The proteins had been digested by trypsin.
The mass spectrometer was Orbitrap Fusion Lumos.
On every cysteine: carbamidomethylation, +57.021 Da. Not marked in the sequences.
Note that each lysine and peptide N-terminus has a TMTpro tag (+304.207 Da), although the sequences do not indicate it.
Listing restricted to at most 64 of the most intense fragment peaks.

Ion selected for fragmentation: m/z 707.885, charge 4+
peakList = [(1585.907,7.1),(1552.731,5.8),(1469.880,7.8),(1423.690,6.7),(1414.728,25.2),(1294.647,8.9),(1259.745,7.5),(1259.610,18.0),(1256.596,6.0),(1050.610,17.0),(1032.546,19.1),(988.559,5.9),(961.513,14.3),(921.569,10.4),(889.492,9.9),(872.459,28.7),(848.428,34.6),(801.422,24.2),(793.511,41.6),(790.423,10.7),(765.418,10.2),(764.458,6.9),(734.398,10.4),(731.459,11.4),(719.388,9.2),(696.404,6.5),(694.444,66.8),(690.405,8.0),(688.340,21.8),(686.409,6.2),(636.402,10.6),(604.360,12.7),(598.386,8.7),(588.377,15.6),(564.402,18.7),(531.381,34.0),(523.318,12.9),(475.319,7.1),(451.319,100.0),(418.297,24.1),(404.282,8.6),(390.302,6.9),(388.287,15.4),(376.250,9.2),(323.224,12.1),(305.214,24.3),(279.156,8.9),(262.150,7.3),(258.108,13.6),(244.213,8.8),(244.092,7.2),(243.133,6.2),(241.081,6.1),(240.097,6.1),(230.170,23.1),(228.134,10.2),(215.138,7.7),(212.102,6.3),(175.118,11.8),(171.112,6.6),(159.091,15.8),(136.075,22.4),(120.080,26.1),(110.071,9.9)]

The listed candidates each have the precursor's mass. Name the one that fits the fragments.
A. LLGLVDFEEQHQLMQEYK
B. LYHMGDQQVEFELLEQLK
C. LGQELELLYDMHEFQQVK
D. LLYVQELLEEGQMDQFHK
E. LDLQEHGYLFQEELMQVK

LLYVQELLEEGQMDQFHK, choice D. b and y ions matched in the spectrum: 3 for A, 3 for B, 3 for C, 11 for D and 2 for E.

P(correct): 99%
Assignments: {"y(1)": 451.32, "b(3)": 694.44, "b(4)": 793.51, "b(2)": 531.38, "immonium F": 120.08, "tag ion": 305.21, "b(1)": 418.30, "immonium Y": 136.08, "b(6)": 1050.61, "y(2)": 588.38, "QE internal": 258.11, "b(5)": 921.57, "VQ internal": 228.13, "immonium H": 110.07, "y(8)": 1294.65, "EL-CO internal": 215.14, "b(8)-NH3": 1259.75, "DQ internal": 244.09, "a(1)": 390.30, "y(9)": 1423.69, "EL internal": 243.13, "QE-H2O internal": 240.10, "y(10)": 1552.73}